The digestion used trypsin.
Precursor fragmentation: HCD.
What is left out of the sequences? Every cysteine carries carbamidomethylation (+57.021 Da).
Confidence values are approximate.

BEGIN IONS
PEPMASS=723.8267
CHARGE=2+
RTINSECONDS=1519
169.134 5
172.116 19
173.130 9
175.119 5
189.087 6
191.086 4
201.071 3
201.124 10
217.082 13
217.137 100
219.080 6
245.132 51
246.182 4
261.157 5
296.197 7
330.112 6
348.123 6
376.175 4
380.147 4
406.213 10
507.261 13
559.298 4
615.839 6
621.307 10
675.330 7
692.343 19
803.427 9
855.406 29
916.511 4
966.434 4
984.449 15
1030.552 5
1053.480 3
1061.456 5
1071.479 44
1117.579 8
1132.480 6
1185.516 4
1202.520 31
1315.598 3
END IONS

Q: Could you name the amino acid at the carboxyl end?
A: Lysine, K.

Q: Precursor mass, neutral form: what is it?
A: The neutral mass is 1445.639 Da, from (m/z − 1.00728) × 2.

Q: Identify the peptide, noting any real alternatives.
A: MLMSEYANTCVK
Reliability: very strong

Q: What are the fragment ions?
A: 189.087 is int SE-CO, 191.086 is int MS-CO, 201.071 is int MS-H2O, 217.082 is int SE, 217.137 is a2, 219.080 is int MS, 245.132 is b2, 246.182 is y2, 330.112 is int MSE-H2O, 348.123 is int MSE, 376.175 is b3, 380.147 is int SEY, 406.213 is y3, 507.261 is y4, 621.307 is y5, 692.343 is y6, 855.406 is y7, 966.434 is y8-H2O, 984.449 is y8, 1053.480 is y9-H2O, 1071.479 is y9, 1202.520 is y10, 1315.598 is y11

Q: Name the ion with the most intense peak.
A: The ion a2 accounts for m/z 217.137: the first 2 residues (ML), charge 1+, minus CO.

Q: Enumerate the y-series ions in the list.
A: y2, y3, y4, y5, y6, y7, y8, y9, y10 and y11.